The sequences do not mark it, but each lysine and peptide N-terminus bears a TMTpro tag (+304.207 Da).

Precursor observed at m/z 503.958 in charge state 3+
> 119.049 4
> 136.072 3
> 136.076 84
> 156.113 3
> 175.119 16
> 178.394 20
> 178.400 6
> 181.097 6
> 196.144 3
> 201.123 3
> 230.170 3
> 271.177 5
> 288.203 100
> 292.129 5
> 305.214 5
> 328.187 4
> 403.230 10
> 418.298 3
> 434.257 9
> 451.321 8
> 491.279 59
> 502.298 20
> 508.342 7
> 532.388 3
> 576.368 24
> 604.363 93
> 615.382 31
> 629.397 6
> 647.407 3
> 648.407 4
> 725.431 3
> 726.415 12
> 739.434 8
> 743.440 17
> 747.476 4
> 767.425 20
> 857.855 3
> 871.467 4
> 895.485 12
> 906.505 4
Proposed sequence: EGLYQLVDIR 99%
Modifications: only the fixed ones | Elemental formula: C62[13C]7H113N15[15N]2O20 | Calculated monoisotopic mass: 1508.8523 Da | Matched intensity: 85% | Source protein: Nucleoporin POM152 (POM152, P39685) | Location: 889-898 | Observed mass: 1508.852 Da | Residues whose order the peaks leave open: none
Marked peaks: 175.119 (y(1)) | 288.203 (y(2)) | 403.230 (y(3)) | 502.298 (y(4)) | 615.382 (y(5)) | 743.440 (y(6)) | 906.505 (y(7)) | 434.257 (b(1)) | 491.279 (b(2)) | 604.363 (b(3)) | 767.425 (b(4)) | 895.485 (b(5)) | 271.177 (y(2)-NH3) | 725.431 (y(6)-H2O) | 726.415 (y(6)-NH3) | 576.368 (a(3)) | 739.434 (a(4)) | 292.129 (internal YQ) | 328.187 (internal LVD) | 136.076 (Imm-Y) | 305.214 (whole tag)

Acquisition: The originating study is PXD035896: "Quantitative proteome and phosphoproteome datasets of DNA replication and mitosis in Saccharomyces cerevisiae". Species: Saccharomyces cerevisiae. Conditions of this sample: strain: W303; material: cells; genotype: wild type; medium: YEPD (yeast extract, peptone, glucose); method: TMT isobaric labelling. The protease used was trypsin. Frag. method: HCD.